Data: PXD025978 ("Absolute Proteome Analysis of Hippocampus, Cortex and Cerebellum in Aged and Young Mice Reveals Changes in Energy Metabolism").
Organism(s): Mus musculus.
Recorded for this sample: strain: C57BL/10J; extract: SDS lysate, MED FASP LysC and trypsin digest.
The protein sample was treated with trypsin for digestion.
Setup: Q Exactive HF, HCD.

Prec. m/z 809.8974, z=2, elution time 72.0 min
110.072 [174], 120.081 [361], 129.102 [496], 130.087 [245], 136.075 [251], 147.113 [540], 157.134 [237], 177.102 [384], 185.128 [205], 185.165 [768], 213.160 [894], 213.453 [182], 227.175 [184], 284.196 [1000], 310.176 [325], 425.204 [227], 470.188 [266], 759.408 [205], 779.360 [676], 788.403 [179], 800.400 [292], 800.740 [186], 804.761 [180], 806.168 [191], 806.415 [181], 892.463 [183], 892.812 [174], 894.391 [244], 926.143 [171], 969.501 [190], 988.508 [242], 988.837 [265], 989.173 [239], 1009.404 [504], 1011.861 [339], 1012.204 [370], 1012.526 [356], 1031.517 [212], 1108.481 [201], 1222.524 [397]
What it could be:
#1 VIAINVDDPDAAN(+0.98)YK (fairly confident)
Modified residues: deamidation on N13
Matched intensity: 58%
Backbone bonds with an ion: 10 of 14
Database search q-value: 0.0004
Protein match: Inorganic pyrophosphatase (Ppa1, Q9D819)
Taxon: Mus musculus
Order not fixed by the main ion series: V1-I2, P9-A12
Ion assignments: 147.113 (y1); 310.176 (y2); 425.204 (y3); 779.360 (y7); 894.391 (y8); 1009.404 (y9); 1108.481 (y10); 1222.524 (y11); 213.160 (b2); 284.196 (b3); 129.102 (y1-H2O); 130.087 (y1-NH3); 185.165 (a2); 157.134 (internal IA-CO); 185.128 (internal IA); 470.188 (internal PDAAN(+0.98)); 136.075 (imm Y)